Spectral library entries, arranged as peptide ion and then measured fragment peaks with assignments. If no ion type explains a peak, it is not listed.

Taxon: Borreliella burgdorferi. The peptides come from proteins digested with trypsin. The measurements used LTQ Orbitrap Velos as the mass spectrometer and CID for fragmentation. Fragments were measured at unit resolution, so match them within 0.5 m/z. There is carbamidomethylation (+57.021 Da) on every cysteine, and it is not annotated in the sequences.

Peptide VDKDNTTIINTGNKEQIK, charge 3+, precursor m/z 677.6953
458.29 (31) <b4>;
516.47 (34) <y9++>;
572.94 (80) <y10++>;
606.63 (999) <y16+++>;
629.50 (38) <y11++>;
644.86 (356) <y17+++>;
645.53 (125) <y5>;
671.90 (385) <precursor-H2O+++>;
730.61 (59) <y13++>;
787.68 (193) <y14++>;
816.50 (68) <y7>;
817.51 (27) <y7 isotope>;
836.23 (85) <y15-H2O++>;
845.17 (627) <y15++>;
869.50 (33) <b8-H2O>;
887.47 (81) <b8>;
888.47 (21) <b8 isotope>;
909.21 (151) <y16++>;
917.51 (49) <y8>;
918.61 (21) <y8 isotope>;
966.69 (80) <y17++>;
1000.56 (32) <b9>;
1031.54 (70) <y9>;
1032.50 (39) <y9 isotope>;
1144.65 (25) <y10>
P(correct): 99%

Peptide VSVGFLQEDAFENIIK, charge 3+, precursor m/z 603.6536
475.30 (38) <y8++>;
490.34 (45) <b5>;
585.34 (999) <b6-H2O>;
594.94 (174) <y10-H2O++>;
616.38 (79) <y5>;
660.48 (103) <y11++>;
763.40 (140) <y6>;
764.55 (34) <y6 isotope>;
775.59 (134) <b14++>;
831.81 (105) <b15++>;
975.44 (36) <b9>
P(correct): 99%

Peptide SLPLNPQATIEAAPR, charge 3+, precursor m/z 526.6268
173.10 (53) <a2>;
201.07 (62) <b2>;
272.25 (83) <y2>;
343.33 (107) <y3>;
414.39 (158) <y4>;
415.37 (32) <y4 isotope>;
461.91 (60) <b9++>;
507.30 (103) <b5-H2O>;
508.32 (448) <b5-NH3>;
509.37 (864) <b10-H2O++>;
518.41 (392) <b10++>;
543.27 (436) <y5>;
544.42 (84) <y5 isotope>;
582.67 (106) <b11++>;
584.46 (91) <y11++>;
618.19 (104) <b12++>;
653.71 (108) <b13++>;
656.36 (58) <y6>;
680.56 (136) <y13-H2O++>;
689.56 (999) <y13++>;
757.41 (48) <y7>;
828.45 (73) <y8>
P(correct): 99%

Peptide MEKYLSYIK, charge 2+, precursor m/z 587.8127
457.89 (999) <y7++>;
510.29 (377) <y4>;
522.43 (182) <y8++>;
552.26 (861) <b4>;
578.96 (928) <precursor-H2O++>;
623.38 (455) <y5>;
665.32 (176) <b5>;
786.49 (985) <y6>;
787.48 (333) <y6 isotope>;
914.54 (605) <y7>;
1028.38 (360) <b8>
P(correct): 99%